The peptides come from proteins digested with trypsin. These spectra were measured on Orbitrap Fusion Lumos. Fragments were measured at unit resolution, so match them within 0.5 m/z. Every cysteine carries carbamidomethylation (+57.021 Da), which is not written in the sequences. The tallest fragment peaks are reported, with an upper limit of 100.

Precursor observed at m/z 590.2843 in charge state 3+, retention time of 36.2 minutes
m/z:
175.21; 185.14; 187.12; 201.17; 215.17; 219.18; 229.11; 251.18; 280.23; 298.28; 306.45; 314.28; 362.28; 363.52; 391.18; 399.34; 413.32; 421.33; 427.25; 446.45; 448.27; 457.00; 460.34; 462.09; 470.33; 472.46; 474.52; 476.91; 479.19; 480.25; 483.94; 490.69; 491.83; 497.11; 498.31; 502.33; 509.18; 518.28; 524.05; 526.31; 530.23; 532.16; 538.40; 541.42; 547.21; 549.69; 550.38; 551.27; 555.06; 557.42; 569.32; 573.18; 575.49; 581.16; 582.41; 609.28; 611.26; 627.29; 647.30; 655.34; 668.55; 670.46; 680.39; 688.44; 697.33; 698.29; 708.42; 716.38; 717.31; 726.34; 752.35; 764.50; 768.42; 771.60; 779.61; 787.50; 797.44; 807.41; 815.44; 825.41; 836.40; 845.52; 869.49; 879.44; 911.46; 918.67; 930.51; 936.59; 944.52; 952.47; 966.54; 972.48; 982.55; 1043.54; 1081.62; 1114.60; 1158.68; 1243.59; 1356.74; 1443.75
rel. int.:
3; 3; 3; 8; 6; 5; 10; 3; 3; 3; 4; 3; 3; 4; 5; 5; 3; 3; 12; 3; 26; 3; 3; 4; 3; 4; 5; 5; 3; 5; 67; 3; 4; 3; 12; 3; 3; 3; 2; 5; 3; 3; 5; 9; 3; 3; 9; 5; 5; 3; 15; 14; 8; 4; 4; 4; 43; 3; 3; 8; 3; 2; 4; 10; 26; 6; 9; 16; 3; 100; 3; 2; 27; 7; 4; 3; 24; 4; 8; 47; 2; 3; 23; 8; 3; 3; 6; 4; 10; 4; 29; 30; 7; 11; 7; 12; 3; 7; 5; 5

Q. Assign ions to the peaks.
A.
ion	m/z
y1 +R	175.21
y3 +SE	391.18
y4 +G	448.27
y5 +Y	611.26
y6 +D	726.34
y7 +V	825.41
y8 +F	972.48
y10 +AA	1114.60
y11 +E	1243.59
y12 +L	1356.74
y13 +S	1443.75
b2 +VE	229.11
b5 +PSL	526.31
b6 +E	655.34
b8 +AA	797.44
b8(2+)	399.34
b9 +F	944.52
b11 +VD	1158.68
y7-18	807.41
b7-18	708.42
a2	201.17
a3	298.28
a5	498.31
y9 or b10	1043.54

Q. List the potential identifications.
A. VEPSLEAAFVDYGSER
Est. probability: 0.99

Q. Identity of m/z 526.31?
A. The identity of the m/z 526.31 peak is b5: the first 5 residues (VEPSL), charge 1+.

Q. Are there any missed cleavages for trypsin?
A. Count: 0.

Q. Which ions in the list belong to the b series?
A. b2, b5, b6, b8, b9 and b11.

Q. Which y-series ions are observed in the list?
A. y1, y3, y4, y5, y6, y7, y8, y10, y11, y12 and y13.